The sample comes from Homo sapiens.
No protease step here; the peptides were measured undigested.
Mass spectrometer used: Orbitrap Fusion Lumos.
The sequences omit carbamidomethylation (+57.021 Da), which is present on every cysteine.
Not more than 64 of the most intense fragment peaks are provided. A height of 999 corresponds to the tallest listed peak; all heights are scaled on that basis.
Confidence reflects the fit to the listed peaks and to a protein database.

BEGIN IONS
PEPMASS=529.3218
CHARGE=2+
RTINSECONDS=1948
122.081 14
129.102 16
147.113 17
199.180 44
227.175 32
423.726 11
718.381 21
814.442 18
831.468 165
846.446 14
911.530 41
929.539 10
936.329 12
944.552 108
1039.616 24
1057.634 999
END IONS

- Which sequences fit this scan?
  ILLERASQK
How sure: very high, 98%
Close rivals: none close

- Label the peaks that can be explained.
  147.113 [y1] | 718.381 [y6] | 831.468 [y7] | 944.552 [y8] | 227.175 [b2] | 911.530 [b8] | 129.102 [y1-H2O] | 814.442 [y7-NH3] | 199.180 [a2] | 1057.634 [parent]

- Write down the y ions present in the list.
  y1, y6, y7 and y8.

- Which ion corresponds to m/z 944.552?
  mz=944.552; ion=y8; description=the last 8 residues (LLERASQK), charge 1+

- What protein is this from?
  Zinc finger CCCH domain-containing protein 11A (ZC3H11A, O75152), residues 364 to 372.

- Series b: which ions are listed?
  b2 and b8.